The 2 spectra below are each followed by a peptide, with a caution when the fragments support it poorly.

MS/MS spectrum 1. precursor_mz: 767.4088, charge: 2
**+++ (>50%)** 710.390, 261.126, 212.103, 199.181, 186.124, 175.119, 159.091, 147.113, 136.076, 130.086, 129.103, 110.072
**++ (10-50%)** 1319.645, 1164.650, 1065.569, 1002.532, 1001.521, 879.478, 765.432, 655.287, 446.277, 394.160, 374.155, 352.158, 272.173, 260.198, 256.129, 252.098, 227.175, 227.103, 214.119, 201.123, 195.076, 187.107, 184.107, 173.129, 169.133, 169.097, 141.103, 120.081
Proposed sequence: NPGTVK(cm)NYGVWLK (75%)
Peak annotations: y1 +K 147.113; y2 +L 260.198; y3 +W 446.277; y6 +YGV 765.432; y7 +N 879.478; y8 +K(cm) 1065.569; y9 +V 1164.650; y12²⁺ +PGT 710.390; b2 +NP 212.103; y1-H2O 129.103; y1-NH3 130.086; b2-NH3 195.076; b3-NH3 252.098; b4-H2O 352.158; a2 184.107; int. TV-CO 173.129; int. TV 201.123; int. PGT 256.129; immonium Y 136.076; immonium W 159.091

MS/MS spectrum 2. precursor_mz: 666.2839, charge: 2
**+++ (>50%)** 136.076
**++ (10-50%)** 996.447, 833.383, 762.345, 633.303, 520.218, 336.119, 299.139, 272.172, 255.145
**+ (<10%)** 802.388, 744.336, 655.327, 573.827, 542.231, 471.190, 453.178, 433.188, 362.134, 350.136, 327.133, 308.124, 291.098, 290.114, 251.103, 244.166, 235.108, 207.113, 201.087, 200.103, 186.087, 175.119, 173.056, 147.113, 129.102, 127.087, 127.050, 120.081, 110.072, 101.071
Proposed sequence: no peptide assigned

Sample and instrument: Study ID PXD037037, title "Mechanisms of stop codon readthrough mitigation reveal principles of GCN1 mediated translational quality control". Organisms in this study: Caenorhabditis elegans and Homo sapiens. Enzyme: trypsin. Instrument = Q Exactive HF; fragmentation = HCD.